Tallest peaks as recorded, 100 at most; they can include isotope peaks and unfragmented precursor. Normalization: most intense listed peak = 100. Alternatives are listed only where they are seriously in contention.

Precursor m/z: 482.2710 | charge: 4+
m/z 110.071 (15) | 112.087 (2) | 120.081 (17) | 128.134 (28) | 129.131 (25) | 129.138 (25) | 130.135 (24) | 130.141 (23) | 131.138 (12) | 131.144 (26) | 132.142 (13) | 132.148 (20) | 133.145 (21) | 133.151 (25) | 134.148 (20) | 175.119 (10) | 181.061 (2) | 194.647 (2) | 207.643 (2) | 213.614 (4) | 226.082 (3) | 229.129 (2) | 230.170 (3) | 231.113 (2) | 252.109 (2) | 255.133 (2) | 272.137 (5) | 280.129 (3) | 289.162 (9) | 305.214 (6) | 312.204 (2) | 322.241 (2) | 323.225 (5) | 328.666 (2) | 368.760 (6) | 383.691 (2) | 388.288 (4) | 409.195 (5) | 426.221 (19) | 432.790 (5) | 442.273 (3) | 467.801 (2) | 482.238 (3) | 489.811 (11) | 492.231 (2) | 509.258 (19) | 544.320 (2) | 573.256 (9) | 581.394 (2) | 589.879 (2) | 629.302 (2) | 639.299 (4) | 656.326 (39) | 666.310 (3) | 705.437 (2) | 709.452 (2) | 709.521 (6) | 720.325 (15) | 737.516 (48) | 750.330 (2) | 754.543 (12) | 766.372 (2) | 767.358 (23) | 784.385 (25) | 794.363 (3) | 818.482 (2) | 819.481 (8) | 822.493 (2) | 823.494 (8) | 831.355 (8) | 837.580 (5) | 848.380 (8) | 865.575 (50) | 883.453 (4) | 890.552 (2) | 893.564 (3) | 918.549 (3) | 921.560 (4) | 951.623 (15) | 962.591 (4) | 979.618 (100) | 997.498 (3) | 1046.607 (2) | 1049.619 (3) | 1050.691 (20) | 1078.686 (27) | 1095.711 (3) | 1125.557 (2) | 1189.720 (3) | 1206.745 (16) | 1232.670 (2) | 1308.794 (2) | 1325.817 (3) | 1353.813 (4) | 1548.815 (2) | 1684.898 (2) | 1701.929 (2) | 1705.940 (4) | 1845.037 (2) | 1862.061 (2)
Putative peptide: [+304.2071]-K[+304.2071]QNVQFM[+15.9949]HNR [confident]
Formula: C71[13C]14H138N22[15N]4O22S | Monoisotopic mass: 1925.0551 Da | Precursor error: -0.1 ppm | Bonds covered: 9 of 9 | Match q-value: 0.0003 | Order not fixed by the main ion series: none
Interpreted peaks: 175.119 (y1 +R); 289.162 (y2 +N); 426.221 (y3 +H); 213.614 (y3²⁺); 573.256 (y4 +M[+15.9949]); 720.325 (y5 +F); 848.380 (y6 +Q); 737.516 (b1 +[+304.2071]-K[+304.2071]); 865.575 (b2 +Q); 979.618 (b3 +N); 1078.686 (b4 +V); 1206.745 (b5 +Q); 1353.813 (b6 +F); 272.137 (y2-NH3); 409.195 (y3-NH3); 509.258 (y4-CH4SO); 656.326 (y5-CH4SO); 784.385 (y6-CH4SO); 831.355 (y6-NH3); 883.453 (y7-CH4SO); 997.498 (y8-CH4SO); 1125.557 (y9-CH4SO); 962.591 (b3-NH3); 1189.720 (b5-NH3); 709.521 (a1); 837.580 (a2); 951.623 (a3); 1050.691 (a4); 1325.817 (a6); 252.109 (int. HN); 110.071 (imm. H); 112.087 (imm. R-NH3); 120.081 (imm. F); 305.214 (tag ion); 128.134 (tag reporter); 129.131 (tag reporter); 129.138 (tag reporter); 130.135 (tag reporter); 130.141 (tag reporter); 131.138 (tag reporter); 131.144 (tag reporter); 132.142 (tag reporter); 132.148 (tag reporter); 133.145 (tag reporter); 133.151 (tag reporter); 134.148 (tag reporter)

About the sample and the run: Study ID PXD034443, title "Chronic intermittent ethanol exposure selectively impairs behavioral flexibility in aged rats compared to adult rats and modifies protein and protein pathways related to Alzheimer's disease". Material from Rattus norvegicus was analysed. The peptides come from proteins digested with trypsin. The measurements were made on Q Exactive HF.